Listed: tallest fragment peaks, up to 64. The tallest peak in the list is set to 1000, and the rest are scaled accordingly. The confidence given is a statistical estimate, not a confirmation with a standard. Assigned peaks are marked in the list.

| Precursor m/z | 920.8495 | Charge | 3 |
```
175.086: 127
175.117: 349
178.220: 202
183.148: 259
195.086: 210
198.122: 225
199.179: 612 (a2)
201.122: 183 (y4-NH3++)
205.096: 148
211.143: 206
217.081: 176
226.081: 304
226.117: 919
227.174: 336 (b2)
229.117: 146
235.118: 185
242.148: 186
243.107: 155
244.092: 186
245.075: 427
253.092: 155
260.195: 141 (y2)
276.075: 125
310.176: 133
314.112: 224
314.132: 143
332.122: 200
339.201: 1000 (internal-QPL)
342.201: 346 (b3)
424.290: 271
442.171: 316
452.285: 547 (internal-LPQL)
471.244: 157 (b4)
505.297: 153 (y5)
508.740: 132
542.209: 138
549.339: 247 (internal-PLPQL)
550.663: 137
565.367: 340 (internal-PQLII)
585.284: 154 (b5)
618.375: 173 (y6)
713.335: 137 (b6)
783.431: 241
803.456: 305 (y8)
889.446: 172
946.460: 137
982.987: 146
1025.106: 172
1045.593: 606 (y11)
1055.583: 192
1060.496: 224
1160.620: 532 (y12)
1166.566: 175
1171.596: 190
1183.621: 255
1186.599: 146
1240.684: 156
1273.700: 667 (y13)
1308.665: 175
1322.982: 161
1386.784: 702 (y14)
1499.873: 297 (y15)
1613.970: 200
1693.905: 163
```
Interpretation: LLDENQPLPQLIIIDGGKGQLSSALK, 0.99
Formula: C123H210N32O39
Theoretical neutral mass: 2759.5433 Da
Mass error: -6.0 ppm
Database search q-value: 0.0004
Species: Flavobacterium johnsoniae
Precursor neutral mass: 2759.527 Da
Order taken from the database: P7-L11, G16-K18, G19-Q20, S22-A24, L25-K26

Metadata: Sample: Flavobacterium johnsoniae UW101. Experimental condition: strain: UW101; material: soluble fraction; extract: SDS-PAGE gel bands, trypsin digest. The protease here was trypsin. Instrument for these spectra: Orbitrap Fusion Lumos.